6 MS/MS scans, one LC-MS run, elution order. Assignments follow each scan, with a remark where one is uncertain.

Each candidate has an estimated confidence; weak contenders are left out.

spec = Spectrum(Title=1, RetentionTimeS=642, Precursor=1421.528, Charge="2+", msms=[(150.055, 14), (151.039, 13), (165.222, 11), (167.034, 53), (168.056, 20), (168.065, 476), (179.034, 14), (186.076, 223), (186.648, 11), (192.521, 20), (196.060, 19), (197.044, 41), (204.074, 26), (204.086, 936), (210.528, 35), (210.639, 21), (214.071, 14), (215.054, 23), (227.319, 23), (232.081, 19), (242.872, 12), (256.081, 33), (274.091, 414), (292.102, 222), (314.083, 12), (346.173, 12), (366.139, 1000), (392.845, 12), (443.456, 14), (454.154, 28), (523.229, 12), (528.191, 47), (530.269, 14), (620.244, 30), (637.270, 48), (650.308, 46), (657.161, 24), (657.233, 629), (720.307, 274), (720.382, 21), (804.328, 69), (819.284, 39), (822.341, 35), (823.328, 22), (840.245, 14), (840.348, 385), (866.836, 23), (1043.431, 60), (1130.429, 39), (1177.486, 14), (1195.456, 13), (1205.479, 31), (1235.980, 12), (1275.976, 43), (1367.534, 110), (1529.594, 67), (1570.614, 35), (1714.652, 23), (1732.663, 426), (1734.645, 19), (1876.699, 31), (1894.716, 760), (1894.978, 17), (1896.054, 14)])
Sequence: MSFN(+1839.64)C(+57.02)STR, 0.90
Fragment matches: 168.065 is HexNAc-2H2O; 186.076 is HexNAc-H2O; 204.086 is HexNAc; 274.091 is NeuAc-H2O; 292.102 is NeuAc; 346.173 is y3-17; 366.139 is HexHexNAc; 523.229 is y4; 528.191 is Hex2HexNAc; 620.244 is y5-17; 637.270 is y5; 657.233 is HexHexNAcNeuAc; 866.836 is Y4^2; 1205.479 is Y1; 1570.614 is Y3; 1732.663 is Y4; 1894.716 is Y5

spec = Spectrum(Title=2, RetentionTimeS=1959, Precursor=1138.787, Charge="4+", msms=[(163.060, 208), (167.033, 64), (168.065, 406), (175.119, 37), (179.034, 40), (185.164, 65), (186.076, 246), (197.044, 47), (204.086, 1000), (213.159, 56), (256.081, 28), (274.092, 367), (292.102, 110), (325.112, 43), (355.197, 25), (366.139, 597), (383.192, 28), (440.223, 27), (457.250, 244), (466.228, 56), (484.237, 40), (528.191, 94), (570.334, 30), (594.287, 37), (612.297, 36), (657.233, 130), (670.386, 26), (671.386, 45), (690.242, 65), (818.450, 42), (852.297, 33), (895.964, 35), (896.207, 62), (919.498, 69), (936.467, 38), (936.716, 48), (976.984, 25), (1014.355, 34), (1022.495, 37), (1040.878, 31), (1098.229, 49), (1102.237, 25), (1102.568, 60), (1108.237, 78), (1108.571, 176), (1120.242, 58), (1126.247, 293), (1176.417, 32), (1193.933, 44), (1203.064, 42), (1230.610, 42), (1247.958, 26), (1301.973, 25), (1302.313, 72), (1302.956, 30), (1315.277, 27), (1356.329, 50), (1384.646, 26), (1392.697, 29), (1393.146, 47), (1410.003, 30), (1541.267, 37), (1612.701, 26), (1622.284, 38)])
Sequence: LVLSSEKTVLTPATNHMGNVTFTIPANR plus an N-glycan near 1541 Da; its composition is open, 0.90
Fragment matches: 168.065 is HexNAc-2H2O; 175.119 is y1; 185.164 is a2; 186.076 is HexNAc-H2O; 204.086 is HexNAc; 213.159 is b2; 366.139 is HexHexNAc; 440.223 is y4-17; 457.250 is y4; 528.191 is Hex2HexNAc; 570.334 is y5; 671.386 is y6; 818.450 is y7; 919.498 is y8; 1193.933 is Y3^3; 1247.958 is Y4^3; 1301.973 is Y5^3; 1302.313 is Y5^3+i

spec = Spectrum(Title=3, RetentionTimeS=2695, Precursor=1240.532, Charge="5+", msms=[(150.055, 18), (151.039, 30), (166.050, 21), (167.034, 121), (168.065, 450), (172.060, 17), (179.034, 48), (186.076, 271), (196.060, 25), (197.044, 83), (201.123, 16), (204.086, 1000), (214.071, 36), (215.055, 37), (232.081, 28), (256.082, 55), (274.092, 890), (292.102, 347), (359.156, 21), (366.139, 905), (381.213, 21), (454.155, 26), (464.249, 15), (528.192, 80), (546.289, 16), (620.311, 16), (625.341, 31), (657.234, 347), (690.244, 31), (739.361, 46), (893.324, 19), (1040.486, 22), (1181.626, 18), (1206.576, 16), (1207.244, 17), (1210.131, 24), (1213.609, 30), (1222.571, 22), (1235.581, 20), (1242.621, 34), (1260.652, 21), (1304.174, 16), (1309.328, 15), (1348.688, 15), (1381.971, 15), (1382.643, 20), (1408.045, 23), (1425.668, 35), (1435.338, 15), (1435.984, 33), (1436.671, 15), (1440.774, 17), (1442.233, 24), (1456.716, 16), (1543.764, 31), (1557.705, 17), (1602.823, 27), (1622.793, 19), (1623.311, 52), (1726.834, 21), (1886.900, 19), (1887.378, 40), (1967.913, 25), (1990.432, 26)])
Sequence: unassigned

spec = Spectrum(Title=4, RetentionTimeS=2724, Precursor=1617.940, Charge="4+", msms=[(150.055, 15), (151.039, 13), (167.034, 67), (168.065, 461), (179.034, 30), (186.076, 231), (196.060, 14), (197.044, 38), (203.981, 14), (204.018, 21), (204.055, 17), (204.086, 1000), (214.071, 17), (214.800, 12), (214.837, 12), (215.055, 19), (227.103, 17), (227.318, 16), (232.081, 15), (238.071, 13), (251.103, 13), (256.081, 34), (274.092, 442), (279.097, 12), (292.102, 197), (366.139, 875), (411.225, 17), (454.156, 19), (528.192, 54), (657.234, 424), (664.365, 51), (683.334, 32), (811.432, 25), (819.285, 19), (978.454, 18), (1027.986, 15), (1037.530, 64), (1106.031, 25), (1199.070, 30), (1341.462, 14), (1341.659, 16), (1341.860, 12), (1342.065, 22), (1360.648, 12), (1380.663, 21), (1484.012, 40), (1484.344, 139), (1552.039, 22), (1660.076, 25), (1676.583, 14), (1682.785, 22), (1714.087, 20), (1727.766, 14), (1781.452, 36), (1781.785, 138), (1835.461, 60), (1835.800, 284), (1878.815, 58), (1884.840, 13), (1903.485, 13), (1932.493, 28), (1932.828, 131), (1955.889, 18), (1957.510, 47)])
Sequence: no confident match

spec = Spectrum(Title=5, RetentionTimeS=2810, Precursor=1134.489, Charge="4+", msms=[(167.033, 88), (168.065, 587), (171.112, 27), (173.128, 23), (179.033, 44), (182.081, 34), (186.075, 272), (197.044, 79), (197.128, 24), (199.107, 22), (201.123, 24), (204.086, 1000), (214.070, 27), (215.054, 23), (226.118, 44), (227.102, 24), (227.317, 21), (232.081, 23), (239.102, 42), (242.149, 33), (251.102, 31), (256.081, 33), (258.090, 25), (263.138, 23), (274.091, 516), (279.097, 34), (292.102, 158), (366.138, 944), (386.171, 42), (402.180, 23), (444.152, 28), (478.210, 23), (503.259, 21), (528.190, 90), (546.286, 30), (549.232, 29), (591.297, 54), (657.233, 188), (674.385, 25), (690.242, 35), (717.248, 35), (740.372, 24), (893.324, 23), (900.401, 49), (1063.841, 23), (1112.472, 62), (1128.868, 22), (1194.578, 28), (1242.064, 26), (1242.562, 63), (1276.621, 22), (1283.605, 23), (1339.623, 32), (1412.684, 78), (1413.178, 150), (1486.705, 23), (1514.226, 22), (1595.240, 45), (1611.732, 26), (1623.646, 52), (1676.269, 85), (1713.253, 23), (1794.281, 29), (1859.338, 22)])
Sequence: VYLQGLIDC(+57.02)YLFGN(+1913.68)SSTVLEDSK, 0.90
Fragment matches: 168.065 is HexNAc-2H2O; 171.112 is internal-GL; 173.128 is internal-TV-28; 186.075 is HexNAc-H2O; 201.123 is internal-TV; 204.086 is HexNAc; 242.149 is internal-LQ; 263.138 is b2; 274.091 is NeuAc-H2O; 292.102 is NeuAc; 366.138 is HexHexNAc; 478.210 is y4; 528.190 is Hex2HexNAc; 591.297 is y5; 657.233 is HexHexNAcNeuAc; 674.385 is b6; 1063.841 is Y3^3; 1283.605 is y12; 1412.684 is Y1^2; 1413.178 is Y1^2+i; 1514.226 is Y2^2; 1595.240 is Y3^2; 1676.269 is Y4^2

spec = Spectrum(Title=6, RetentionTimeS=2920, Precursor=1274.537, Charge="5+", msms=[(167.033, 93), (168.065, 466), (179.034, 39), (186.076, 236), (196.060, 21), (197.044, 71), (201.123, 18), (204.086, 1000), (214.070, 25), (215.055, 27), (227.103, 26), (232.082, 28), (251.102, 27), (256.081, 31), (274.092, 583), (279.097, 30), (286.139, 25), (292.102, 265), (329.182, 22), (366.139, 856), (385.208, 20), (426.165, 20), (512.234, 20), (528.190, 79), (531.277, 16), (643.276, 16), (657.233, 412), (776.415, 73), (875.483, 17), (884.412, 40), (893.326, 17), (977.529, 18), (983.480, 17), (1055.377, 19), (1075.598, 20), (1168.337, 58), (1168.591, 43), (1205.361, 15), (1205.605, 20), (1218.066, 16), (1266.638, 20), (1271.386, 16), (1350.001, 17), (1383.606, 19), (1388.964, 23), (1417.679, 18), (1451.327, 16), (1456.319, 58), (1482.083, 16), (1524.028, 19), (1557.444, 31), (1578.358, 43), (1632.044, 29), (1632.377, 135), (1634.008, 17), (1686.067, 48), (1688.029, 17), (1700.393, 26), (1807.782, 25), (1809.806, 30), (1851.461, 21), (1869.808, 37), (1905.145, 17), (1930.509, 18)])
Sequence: not identified

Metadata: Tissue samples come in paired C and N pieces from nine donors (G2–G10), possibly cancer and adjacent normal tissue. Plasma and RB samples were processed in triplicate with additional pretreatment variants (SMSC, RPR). Sample conditions: material: plasma. The protease here was trypsin. Spectra were acquired by HCD fragmentation.